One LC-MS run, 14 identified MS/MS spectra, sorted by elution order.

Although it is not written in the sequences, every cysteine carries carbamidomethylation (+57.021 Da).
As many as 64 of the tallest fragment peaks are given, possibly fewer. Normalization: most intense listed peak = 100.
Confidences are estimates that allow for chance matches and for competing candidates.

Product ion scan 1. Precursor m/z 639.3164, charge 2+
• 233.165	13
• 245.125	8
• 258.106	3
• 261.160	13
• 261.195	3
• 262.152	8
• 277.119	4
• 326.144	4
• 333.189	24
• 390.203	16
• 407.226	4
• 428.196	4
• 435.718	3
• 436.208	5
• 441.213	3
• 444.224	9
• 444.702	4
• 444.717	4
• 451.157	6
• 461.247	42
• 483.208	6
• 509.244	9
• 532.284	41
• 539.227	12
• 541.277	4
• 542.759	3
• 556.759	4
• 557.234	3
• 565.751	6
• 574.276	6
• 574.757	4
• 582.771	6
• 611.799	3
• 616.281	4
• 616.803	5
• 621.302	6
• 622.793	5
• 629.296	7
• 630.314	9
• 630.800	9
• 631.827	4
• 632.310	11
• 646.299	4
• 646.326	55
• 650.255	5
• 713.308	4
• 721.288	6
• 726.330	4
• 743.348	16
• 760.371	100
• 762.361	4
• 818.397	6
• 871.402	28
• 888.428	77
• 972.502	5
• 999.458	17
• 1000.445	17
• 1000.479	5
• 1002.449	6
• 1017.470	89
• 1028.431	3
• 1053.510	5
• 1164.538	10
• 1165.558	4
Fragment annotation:
m/z 262.152: y2 +SR
m/z 333.189: y3 +A
m/z 461.247: y4 +Q
m/z 532.284: y5 +A
m/z 646.326: y6 +N
m/z 760.371: y7 +N
m/z 888.428: y8 +Q
m/z 444.717: y8^2+
m/z 1017.470: y9 +E
m/z 509.244: y9^2+
m/z 1164.538: y10 +F
m/z 582.771: y10^2+
m/z 261.160: b2 +LF
m/z 390.203: b3 +E
m/z 632.310: b5 +QN
m/z 245.125: y2-NH3
m/z 444.224: y4-NH3
m/z 629.296: y6-NH3
m/z 743.348: y7-NH3
m/z 871.402: y8-NH3
m/z 435.718: y8-H2O^2+
m/z 436.208: y8-NH3^2+
m/z 1000.445: y9-NH3
m/z 999.458: b9-NH3
m/z 233.165: a2
m/z 630.314: precursor-H2O^2+
m/z 630.800: precursor-NH3^2+
m/z 258.106: internal-EQ
m/z 277.119: internal-FE
Assignment: LFEQNNAQASR
Confidence in the match: 0.99

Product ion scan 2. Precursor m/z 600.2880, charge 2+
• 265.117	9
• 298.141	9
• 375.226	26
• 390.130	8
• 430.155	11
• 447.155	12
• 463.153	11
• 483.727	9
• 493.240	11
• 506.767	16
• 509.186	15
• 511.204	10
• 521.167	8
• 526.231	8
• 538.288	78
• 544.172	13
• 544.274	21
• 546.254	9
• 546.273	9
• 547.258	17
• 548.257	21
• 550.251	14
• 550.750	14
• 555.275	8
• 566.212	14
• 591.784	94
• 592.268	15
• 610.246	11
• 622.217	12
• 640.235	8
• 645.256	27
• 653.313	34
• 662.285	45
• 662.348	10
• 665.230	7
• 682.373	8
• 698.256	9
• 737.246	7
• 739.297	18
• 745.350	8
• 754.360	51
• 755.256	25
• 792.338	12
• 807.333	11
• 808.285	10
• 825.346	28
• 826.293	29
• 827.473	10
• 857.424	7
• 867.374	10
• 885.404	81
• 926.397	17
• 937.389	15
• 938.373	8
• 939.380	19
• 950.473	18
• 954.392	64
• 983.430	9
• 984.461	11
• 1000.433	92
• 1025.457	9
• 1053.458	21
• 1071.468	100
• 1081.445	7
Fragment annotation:
m/z 375.226: y3 +EVK
m/z 538.288: y4 +Y
m/z 653.313: y5 +D
m/z 754.360: y6 +T
m/z 885.404: y7 +M
m/z 1000.433: y8 +D
m/z 1071.468: y9 +A
m/z 547.258: b5
m/z 662.285: b6 +D
m/z 825.346: b7 +Y
m/z 954.392: b8 +E
m/z 1053.458: b9 +V
m/z 298.141: b3-NH3
m/z 645.256: b6-NH3
m/z 807.333: b7-H2O
m/z 926.397: a8
m/z 1025.457: a9
m/z 463.153: internal-DMTD
m/z 509.186: internal-TDYE
Assignment: KADMTDYEVK
Confidence in the match: 0.99

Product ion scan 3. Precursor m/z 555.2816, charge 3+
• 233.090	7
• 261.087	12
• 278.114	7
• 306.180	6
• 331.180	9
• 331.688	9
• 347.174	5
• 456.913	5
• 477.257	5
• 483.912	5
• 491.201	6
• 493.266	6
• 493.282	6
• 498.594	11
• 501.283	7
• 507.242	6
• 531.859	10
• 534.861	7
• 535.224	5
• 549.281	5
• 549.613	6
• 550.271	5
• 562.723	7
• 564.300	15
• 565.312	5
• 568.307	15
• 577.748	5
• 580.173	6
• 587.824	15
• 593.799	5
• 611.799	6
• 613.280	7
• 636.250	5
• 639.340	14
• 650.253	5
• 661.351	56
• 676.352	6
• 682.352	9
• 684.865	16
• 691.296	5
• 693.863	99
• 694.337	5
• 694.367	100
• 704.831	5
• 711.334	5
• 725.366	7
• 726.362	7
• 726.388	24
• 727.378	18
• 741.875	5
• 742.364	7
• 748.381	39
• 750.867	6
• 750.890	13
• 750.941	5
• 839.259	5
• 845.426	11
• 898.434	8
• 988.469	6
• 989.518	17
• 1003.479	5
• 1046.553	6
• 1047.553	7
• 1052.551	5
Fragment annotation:
m/z 493.266: y5
m/z 564.300: y6 +A
m/z 661.351: y7 +P
m/z 331.180: y7^2+
m/z 748.381: y8 +S
m/z 989.518: y11 +GLA
m/z 1046.553: y12 +G
m/z 587.824: y13^2+ +K
m/z 693.863: y15^2+ +PD
m/z 750.890: y16^2+ +N
m/z 278.114: b2 +YN
m/z 845.426: b8
m/z 1003.479: b10 +AS
m/z 684.865: y15-H2O^2+
m/z 741.875: y16-H2O^2+
m/z 742.364: y16-NH3^2+
m/z 261.087: b2-NH3
m/z 898.434: b9-H2O
m/z 347.174: a3
m/z 549.281: precursor-H2O^3+
m/z 549.613: precursor-NH3^3+
m/z 568.307: internal-PDKGGL
m/z 694.367: y15^2+ 13C
m/z 1047.553: y12 13C
Assignment: YNPDKGGLASPAGTTSK
Confidence in the match: 0.99

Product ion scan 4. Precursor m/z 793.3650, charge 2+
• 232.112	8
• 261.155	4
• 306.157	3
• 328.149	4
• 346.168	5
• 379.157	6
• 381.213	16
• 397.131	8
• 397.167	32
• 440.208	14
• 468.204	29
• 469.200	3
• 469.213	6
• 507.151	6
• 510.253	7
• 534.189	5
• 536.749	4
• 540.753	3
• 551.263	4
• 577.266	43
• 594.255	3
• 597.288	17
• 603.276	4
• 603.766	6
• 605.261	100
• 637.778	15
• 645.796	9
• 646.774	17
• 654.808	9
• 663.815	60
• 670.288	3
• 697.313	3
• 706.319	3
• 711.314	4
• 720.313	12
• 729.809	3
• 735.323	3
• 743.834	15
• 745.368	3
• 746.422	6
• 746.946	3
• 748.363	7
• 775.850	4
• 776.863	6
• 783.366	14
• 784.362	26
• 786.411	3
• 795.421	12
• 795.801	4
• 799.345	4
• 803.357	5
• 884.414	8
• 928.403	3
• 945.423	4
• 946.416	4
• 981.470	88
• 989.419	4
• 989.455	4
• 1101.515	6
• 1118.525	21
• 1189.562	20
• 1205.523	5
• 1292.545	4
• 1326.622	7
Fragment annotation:
m/z 381.213: y3 +SFK
m/z 510.253: y4 +E
m/z 597.288: y5 +S
m/z 783.366: y6 +W
m/z 884.414: y7 +T
m/z 981.470: y8 +P
m/z 1118.525: y9 +H
m/z 1189.562: y10 +A
m/z 1326.622: y11 +H
m/z 663.815: y11^2+
m/z 743.834: y12^2+ +C
m/z 397.167: b3 +VCH
m/z 468.204: b4 +A
m/z 605.261: b5 +H
m/z 803.357: b7 +PT
m/z 1205.523: b10 +WSE
m/z 1292.545: b11 +S
m/z 646.774: b11^2+
m/z 720.313: b12^2+ +F
m/z 654.808: y11-H2O^2+
m/z 735.323: y12-NH3^2+
m/z 379.157: b3-H2O
m/z 594.255: b10-H2O^2+
m/z 637.778: b11-H2O^2+
m/z 711.314: b12-H2O^2+
m/z 232.112: a2
m/z 440.208: a4
m/z 577.266: a5
m/z 784.362: precursor-H2O^2+
m/z 306.157: internal-AHP
Assignment: VCHAHPTWSESFK
Confidence in the match: 0.99

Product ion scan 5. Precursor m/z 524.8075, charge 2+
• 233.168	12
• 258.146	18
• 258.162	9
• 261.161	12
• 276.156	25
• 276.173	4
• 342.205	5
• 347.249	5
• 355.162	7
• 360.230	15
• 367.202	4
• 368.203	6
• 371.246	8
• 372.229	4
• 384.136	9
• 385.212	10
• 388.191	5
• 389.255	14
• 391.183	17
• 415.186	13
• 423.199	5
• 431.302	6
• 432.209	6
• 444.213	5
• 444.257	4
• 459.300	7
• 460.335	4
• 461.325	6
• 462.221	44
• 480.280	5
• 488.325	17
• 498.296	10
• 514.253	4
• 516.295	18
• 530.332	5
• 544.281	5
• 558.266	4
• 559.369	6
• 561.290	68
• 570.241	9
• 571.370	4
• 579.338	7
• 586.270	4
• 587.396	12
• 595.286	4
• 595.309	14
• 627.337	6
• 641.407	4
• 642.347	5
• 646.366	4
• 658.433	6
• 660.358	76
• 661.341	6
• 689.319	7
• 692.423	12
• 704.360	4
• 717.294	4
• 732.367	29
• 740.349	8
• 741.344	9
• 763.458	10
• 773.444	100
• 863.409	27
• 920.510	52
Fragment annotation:
m/z 276.156: y2 +EK
m/z 391.183: y3 +D
m/z 462.221: y4 +A
m/z 561.290: y5 +V
m/z 660.358: y6 +V
m/z 920.510: y8 +FI
m/z 276.173: b2 +KF
m/z 389.255: b3 +I
m/z 488.325: b4 +V
m/z 587.396: b5 +V
m/z 658.433: b6 +A
m/z 258.146: y2-H2O
m/z 444.213: y4-H2O
m/z 642.347: y6-H2O
m/z 258.162: b2-H2O
m/z 371.246: b3-H2O
m/z 372.229: b3-NH3
m/z 641.407: b6-NH3
m/z 516.295: precursor-NH3^2+
m/z 261.161: internal-FI
m/z 360.230: internal-FIV
m/z 385.212: internal-VVAD
m/z 415.186: internal-VADE
m/z 459.300: internal-FIVV
Assignment: KFIVVADEK
Confidence in the match: 0.99

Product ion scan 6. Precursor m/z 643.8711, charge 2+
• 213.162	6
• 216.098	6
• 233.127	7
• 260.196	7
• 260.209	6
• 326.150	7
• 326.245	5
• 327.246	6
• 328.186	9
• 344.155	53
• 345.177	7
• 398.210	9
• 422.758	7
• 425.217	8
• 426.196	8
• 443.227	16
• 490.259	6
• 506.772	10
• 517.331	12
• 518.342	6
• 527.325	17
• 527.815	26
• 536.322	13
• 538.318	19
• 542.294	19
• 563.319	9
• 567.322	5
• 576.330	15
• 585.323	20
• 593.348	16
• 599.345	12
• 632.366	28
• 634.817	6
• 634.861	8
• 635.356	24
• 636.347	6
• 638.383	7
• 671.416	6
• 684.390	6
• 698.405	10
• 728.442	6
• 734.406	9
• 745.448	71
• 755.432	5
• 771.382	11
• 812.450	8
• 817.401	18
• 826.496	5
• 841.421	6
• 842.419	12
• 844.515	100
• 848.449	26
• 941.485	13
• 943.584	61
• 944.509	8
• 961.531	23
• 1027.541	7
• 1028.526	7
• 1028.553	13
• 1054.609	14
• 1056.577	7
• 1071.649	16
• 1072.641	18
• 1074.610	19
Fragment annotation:
m/z 260.196: y2 +LK
m/z 517.331: y4 +KE
m/z 632.366: y5 +D
m/z 745.448: y6 +I
m/z 844.515: y7 +V
m/z 422.758: y7^2+
m/z 943.584: y8 +V
m/z 1071.649: y9 +Q
m/z 536.322: y9^2+
m/z 593.348: y10^2+ +N
m/z 216.098: b2 +TN
m/z 344.155: b3 +Q
m/z 443.227: b4 +V
m/z 542.294: b5 +V
m/z 1027.541: b9
m/z 826.496: y7-H2O
m/z 1054.609: y9-NH3
m/z 527.325: y9-H2O^2+
m/z 527.815: y9-NH3^2+
m/z 326.150: b3-H2O
m/z 425.217: b4-H2O
m/z 426.196: b4-NH3
m/z 634.861: precursor-H2O^2+
m/z 635.356: precursor-NH3^2+
m/z 213.162: internal-VI
m/z 328.186: internal-VID
Assignment: TNQVVIDKELK
Confidence in the match: 0.99

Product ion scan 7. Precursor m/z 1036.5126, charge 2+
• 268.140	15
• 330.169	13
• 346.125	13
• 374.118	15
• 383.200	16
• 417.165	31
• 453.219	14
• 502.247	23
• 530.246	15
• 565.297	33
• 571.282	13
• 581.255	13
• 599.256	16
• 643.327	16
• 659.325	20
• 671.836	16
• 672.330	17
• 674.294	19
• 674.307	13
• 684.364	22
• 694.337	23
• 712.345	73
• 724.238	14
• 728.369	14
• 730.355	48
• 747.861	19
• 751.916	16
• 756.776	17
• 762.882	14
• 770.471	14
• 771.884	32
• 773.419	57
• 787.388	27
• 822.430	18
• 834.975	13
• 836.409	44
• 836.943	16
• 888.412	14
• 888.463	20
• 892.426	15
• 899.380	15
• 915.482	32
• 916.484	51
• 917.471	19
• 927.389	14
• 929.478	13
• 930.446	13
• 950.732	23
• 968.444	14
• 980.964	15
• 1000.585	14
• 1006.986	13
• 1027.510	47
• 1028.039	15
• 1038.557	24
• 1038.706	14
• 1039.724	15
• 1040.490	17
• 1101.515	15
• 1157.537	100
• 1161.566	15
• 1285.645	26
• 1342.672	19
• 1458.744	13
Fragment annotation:
m/z 773.419: y6
m/z 1157.537: y10
m/z 1285.645: y11 +K
m/z 643.327: y11^2+
m/z 1342.672: y12 +G
m/z 671.836: y12^2+
m/z 728.369: y13^2+ +L
m/z 771.884: y14^2+ +S
m/z 836.409: y15^2+ +E
m/z 530.246: b5
m/z 730.355: b7 +SL
m/z 787.388: b8 +G
m/z 915.482: b9 +K
m/z 762.882: y14-H2O^2+
m/z 892.426: y16-NH3^2+
m/z 383.200: b4-H2O
m/z 712.345: b7-H2O
m/z 1027.510: precursor-H2O^2+
m/z 330.169: internal-ESL
m/z 346.125: internal-SEE
m/z 417.165: internal-ASEE
Assignment: IASEESLGKGPDDVEELQR
Confidence in the match: 0.90

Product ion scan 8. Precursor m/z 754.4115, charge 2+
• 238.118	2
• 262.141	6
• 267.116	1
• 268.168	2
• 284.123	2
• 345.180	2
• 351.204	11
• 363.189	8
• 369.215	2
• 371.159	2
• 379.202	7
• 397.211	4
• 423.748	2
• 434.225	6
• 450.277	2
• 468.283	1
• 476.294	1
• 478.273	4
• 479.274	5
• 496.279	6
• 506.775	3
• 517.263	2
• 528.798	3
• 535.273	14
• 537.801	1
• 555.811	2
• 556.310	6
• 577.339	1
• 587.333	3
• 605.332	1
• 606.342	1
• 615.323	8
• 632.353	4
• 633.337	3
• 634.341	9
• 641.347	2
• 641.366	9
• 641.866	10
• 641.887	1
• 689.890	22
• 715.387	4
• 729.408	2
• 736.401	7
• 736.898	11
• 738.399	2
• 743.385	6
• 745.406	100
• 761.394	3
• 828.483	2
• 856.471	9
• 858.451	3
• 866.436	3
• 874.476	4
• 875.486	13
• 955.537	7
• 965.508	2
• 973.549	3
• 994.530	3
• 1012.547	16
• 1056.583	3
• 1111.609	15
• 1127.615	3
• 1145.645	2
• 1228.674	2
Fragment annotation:
m/z 262.141: y2 +DK
m/z 363.189: y3 +T
m/z 434.225: y4 +A
m/z 535.273: y5 +T
m/z 634.341: y6 +V
m/z 875.486: y8 +QL
m/z 1012.547: y9 +H
m/z 506.775: y9^2+
m/z 1111.609: y10 +V
m/z 556.310: y10^2+
m/z 641.366: y12^2+ +GI
m/z 689.890: y13^2+ +P
m/z 284.123: b3 +EPG
m/z 397.211: b4 +I
m/z 496.279: b5 +V
m/z 633.337: b6 +H
m/z 761.394: b7 +Q
m/z 874.476: b8 +L
m/z 973.549: b9 +V
m/z 537.801: b10^2+ +T
m/z 1145.645: b11 +A
m/z 345.180: y3-H2O
m/z 517.263: y5-H2O
m/z 729.408: y7-H2O
m/z 858.451: y8-NH3
m/z 994.530: y9-H2O
m/z 632.353: y12-H2O^2+
m/z 379.202: b4-H2O
m/z 478.273: b5-H2O
m/z 615.323: b6-H2O
m/z 743.385: b7-H2O
m/z 856.471: b8-H2O
m/z 955.537: b9-H2O
m/z 1056.583: b10-H2O
m/z 528.798: b10-H2O^2+
m/z 1127.615: b11-H2O
m/z 1228.674: b12-H2O
m/z 369.215: a4
m/z 468.283: a5
m/z 745.406: precursor-H2O^2+
m/z 268.168: internal-PGI
m/z 641.866: y12^2+ 13C
Assignment: EPGIVHQLVTATDK
Confidence in the match: 0.99

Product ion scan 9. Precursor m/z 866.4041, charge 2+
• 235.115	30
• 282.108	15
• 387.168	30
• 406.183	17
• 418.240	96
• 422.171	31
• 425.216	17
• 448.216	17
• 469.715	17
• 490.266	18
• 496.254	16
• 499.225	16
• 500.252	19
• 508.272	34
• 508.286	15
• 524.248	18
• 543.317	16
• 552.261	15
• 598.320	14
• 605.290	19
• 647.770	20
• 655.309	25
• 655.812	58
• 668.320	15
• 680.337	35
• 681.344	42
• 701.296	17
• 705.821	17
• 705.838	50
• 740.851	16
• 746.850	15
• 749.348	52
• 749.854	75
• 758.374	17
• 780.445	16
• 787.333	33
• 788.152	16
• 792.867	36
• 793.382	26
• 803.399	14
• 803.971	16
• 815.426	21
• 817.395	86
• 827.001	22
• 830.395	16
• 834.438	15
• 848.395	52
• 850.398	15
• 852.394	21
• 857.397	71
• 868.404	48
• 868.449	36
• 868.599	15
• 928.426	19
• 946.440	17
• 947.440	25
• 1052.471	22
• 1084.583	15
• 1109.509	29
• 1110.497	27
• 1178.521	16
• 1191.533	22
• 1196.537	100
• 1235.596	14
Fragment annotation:
m/z 418.240: y4
m/z 680.337: y6 +FD
m/z 817.395: y7 +H
m/z 946.440: y8 +E
m/z 1109.509: y9 +Y
m/z 1196.537: y10 +S
m/z 655.309: y11^2+ +L
m/z 705.838: y12^2+ +T
m/z 749.348: y13^2+ +S
m/z 792.867: y14^2+ +S
m/z 1052.471: b9
m/z 701.296: b12^2+ +FDS
m/z 928.426: y8-H2O
m/z 1178.521: y10-H2O
m/z 740.851: y13-NH3^2+
m/z 605.290: b6-H2O
m/z 857.397: precursor-H2O^2+
m/z 749.854: y13^2+ 13C
Assignment: FSSTLSYEHFDSGVR
Confidence in the match: 0.99

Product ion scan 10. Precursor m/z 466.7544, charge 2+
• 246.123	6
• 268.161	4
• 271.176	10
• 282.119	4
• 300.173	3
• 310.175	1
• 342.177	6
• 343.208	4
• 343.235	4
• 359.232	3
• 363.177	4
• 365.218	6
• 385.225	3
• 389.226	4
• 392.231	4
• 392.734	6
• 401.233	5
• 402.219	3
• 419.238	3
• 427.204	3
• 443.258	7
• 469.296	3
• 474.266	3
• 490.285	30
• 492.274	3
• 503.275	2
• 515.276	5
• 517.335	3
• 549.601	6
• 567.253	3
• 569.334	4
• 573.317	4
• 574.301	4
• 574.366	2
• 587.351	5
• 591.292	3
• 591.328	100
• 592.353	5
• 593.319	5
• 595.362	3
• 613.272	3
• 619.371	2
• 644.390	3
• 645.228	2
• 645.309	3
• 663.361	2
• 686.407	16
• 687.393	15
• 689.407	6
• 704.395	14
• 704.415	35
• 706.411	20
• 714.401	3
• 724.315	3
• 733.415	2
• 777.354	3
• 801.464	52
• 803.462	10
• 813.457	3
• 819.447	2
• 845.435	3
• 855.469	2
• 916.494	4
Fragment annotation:
m/z 419.238: y3 +MIR
m/z 490.285: y4 +A
m/z 591.328: y5 +T
m/z 704.415: y6 +L
m/z 801.464: y7 +P
m/z 401.233: y7^2+
m/z 645.309: b6
m/z 271.176: y2-NH3
m/z 402.219: y3-NH3
m/z 573.317: y5-H2O
m/z 574.301: y5-NH3
m/z 686.407: y6-H2O
m/z 687.393: y6-NH3
m/z 392.231: y7-H2O^2+
Assignment: MPLTAMIR
Confidence in the match: 0.99

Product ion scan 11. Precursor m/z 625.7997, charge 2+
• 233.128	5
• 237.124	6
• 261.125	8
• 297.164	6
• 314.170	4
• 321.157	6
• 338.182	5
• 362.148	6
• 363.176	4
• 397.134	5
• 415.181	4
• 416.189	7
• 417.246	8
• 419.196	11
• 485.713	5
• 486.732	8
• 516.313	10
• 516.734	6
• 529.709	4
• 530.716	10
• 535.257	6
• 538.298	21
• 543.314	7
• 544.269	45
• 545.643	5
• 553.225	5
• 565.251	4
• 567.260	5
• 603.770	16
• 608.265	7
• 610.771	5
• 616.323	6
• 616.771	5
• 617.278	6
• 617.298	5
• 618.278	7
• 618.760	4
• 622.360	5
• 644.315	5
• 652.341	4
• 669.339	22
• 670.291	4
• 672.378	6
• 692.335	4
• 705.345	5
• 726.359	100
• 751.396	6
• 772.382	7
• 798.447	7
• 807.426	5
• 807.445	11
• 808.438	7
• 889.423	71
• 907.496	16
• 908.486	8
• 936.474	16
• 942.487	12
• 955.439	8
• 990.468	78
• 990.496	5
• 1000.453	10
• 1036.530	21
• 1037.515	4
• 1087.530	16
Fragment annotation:
m/z 338.182: y2 +YR
m/z 538.298: y4 +SL
m/z 669.339: y5 +M
m/z 726.359: y6 +G
m/z 889.423: y7 +Y
m/z 990.468: y8 +T
m/z 1087.530: y9 +P
m/z 544.269: y9^2+
m/z 261.125: b2 +YP
m/z 321.157: y2-NH3
m/z 486.732: y8-H2O^2+
m/z 535.257: y9-H2O^2+
m/z 233.128: a2
m/z 617.278: precursor-NH3^2+
Assignment: YPTYGMSLYR
Confidence in the match: 0.99

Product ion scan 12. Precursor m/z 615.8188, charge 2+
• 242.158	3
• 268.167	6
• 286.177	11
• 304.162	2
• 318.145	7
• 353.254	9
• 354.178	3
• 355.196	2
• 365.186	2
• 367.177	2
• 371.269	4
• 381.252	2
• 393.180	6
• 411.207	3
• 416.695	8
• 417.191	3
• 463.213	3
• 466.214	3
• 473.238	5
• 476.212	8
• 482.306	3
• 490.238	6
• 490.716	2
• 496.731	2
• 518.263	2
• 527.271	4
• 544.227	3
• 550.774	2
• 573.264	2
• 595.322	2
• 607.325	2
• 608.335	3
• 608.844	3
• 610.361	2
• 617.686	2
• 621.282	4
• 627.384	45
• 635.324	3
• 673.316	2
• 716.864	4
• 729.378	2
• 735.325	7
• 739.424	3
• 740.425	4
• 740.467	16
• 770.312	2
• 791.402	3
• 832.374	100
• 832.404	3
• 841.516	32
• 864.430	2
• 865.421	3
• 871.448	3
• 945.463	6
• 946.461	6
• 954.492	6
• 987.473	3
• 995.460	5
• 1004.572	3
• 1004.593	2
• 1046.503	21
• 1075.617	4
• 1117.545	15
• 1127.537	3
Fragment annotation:
m/z 304.162: y2 +ER
m/z 490.238: y3 +W
m/z 621.282: y4 +M
m/z 735.325: y5 +N
m/z 832.374: y6 +P
m/z 416.695: y6^2+
m/z 945.463: y7 +L
m/z 473.238: y7^2+
m/z 1046.503: y8 +T
m/z 1117.545: y9 +A
m/z 286.177: b3 +IAT
m/z 610.361: b6 +LPN
m/z 550.774: y9-NH3^2+
m/z 268.167: b3-H2O
m/z 381.252: b4-H2O
m/z 946.461: y7 13C
Assignment: IATLPNMWER
Confidence in the match: 0.99
Protein match: Aminotransferase class I/classII large domain-containing protein (EDS130_LOCUS25965, A0A814XB17) | Location: 248-257

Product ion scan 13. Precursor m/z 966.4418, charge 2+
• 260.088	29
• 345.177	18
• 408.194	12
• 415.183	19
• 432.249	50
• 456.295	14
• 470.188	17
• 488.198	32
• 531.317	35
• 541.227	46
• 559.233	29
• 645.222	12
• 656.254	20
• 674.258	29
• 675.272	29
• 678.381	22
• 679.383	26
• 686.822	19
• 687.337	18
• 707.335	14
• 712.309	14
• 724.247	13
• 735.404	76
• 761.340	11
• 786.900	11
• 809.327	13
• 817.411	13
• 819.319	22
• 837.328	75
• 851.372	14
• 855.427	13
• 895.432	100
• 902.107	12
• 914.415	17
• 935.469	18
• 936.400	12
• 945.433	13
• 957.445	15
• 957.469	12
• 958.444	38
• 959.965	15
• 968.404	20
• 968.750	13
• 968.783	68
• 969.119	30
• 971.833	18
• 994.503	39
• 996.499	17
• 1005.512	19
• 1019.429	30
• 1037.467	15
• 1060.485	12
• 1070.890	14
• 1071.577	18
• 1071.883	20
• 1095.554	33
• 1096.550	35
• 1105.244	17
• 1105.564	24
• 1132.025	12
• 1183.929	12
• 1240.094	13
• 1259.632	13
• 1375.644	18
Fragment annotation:
m/z 432.249: y4
m/z 531.317: y5 +V
m/z 678.381: y6 +F
m/z 735.404: y7 +G
m/z 895.432: y8 +C
m/z 994.503: y9 +V
m/z 1095.554: y10 +T
m/z 260.088: b3 +SGD
m/z 488.198: b5 +ID
m/z 559.233: b6 +A
m/z 674.258: b7 +D
m/z 837.328: b8 +Y
m/z 914.415: y17-NH3^2+
m/z 470.188: b5-H2O
m/z 541.227: b6-H2O
m/z 656.254: b7-H2O
m/z 819.319: b8-H2O
m/z 1019.429: b10-H2O
m/z 809.327: a8
m/z 957.445: precursor-H2O^2+
m/z 415.183: internal-DIDA
m/z 1096.550: y10 13C
Assignment: SGDIDADYTVCGFVLDGK
Confidence in the match: 0.99

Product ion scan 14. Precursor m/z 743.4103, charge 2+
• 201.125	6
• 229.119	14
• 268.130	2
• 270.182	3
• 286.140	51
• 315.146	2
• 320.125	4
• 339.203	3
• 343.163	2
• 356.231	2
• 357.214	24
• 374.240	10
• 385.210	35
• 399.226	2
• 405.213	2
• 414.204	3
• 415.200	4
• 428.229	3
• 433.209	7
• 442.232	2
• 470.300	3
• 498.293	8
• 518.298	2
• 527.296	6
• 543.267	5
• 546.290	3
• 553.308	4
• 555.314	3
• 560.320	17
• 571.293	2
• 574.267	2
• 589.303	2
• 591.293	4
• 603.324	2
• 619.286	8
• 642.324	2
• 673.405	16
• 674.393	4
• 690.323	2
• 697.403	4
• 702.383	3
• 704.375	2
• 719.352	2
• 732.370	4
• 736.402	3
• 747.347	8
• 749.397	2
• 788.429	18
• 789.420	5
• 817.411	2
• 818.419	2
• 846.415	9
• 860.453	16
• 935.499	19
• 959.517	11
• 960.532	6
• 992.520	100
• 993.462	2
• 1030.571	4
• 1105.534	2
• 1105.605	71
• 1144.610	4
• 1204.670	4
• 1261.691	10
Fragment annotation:
m/z 697.403: y5
m/z 860.453: y6 +Y
m/z 959.517: y7 +V
m/z 1030.571: y8 +A
m/z 1144.610: y9 +N
m/z 229.119: b2 +ID
m/z 789.420: b7
m/z 201.125: a2
Assignment: IDINAVYYFLVR
Confidence in the match: 0.90

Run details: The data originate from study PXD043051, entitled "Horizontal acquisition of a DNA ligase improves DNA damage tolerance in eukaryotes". The sample under study is from Adineta vaga. Conditions of this sample: material: whole animal soluble protein extract. Digestion was done with trypsin. The data come from timsTOF Pro.